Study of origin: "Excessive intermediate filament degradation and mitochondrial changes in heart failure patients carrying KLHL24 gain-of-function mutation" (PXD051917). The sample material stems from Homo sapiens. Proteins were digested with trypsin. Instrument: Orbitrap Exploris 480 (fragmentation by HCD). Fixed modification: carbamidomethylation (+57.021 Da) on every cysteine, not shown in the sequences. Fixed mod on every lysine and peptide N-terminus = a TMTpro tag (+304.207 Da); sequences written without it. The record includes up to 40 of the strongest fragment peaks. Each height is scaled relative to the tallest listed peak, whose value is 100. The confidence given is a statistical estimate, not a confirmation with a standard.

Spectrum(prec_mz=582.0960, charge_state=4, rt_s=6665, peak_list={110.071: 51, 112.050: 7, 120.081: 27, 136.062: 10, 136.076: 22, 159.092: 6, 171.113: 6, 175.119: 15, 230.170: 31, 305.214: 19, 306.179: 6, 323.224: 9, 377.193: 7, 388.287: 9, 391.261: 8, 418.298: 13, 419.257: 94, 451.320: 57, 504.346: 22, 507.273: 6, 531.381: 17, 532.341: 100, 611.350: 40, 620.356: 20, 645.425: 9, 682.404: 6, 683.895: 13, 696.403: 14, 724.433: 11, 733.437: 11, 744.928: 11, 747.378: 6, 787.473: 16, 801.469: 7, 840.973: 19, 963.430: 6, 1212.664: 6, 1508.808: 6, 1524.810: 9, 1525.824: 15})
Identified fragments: 120.081 is immonium F | 171.113 is internal LG | 305.214 is intact tag | 306.179 is y2²⁺ | 391.261 is a1 | 419.257 is b1 | 451.320 is y1 | 504.346 is a2 | 532.341 is b2 | 611.350 is y2 | 645.425 is b3 | 683.895 is y8²⁺ | 696.403 is b10²⁺ | 724.433 is y3 | 744.928 is b11²⁺ | 801.469 is b12²⁺ | 840.973 is y12²⁺
ID: NILGGTVFREPIICK [very strong]
Calculated mass: 2324.3536 Da
Share of listed intensity explained: 60%
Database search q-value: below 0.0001
Residues the ladder does not order: G4-V7, F8-E10